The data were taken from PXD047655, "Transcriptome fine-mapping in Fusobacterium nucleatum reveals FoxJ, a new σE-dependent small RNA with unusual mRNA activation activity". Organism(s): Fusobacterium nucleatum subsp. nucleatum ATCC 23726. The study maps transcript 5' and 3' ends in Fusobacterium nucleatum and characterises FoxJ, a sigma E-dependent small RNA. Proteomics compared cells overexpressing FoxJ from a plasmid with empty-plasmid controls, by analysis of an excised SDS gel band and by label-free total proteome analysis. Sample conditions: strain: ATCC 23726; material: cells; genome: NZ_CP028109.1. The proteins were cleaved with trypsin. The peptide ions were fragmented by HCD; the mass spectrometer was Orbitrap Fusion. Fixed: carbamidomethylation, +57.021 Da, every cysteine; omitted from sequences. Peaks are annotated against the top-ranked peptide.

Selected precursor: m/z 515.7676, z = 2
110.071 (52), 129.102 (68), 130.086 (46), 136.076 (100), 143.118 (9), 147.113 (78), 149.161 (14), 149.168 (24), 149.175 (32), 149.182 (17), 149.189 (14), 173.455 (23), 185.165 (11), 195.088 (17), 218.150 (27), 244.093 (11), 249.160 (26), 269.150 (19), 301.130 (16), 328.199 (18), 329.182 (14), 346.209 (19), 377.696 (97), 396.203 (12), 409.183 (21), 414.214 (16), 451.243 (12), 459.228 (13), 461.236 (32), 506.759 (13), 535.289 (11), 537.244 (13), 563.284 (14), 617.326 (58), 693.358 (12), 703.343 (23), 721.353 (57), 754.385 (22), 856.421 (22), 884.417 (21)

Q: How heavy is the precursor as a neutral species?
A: First m/z − 1.00728, then × 2: 1029.521 Da.

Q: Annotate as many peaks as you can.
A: 110.071 (imm H) | 129.102 (y1-H2O) | 130.086 (y1-NH3) | 136.076 (imm Y) | 147.113 (y1) | 195.088 (int. HG) | 218.150 (y2) | 244.093 (int. N[+0.9840]Q) | 249.160 (a2) | 301.130 (int. YH) | 328.199 (y3-H2O) | 329.182 (y3-NH3) | 346.209 (y3) | 377.696 (y7++) | 396.203 (b3-H2O) | 409.183 (int. HGVN[+0.9840]) | 414.214 (b3) | 459.228 (y8++) | 461.236 (y4) | 617.326 (y6) | 754.385 (y7)

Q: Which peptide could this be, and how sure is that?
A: LYHGVN[+0.9840]QAK
Estimated confidence: 0.99

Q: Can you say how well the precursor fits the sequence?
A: -3.6 ppm, based on a calculated m/z of 515.7694.

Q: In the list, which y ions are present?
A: y1, y2, y3, y4, y6, y7 and y8.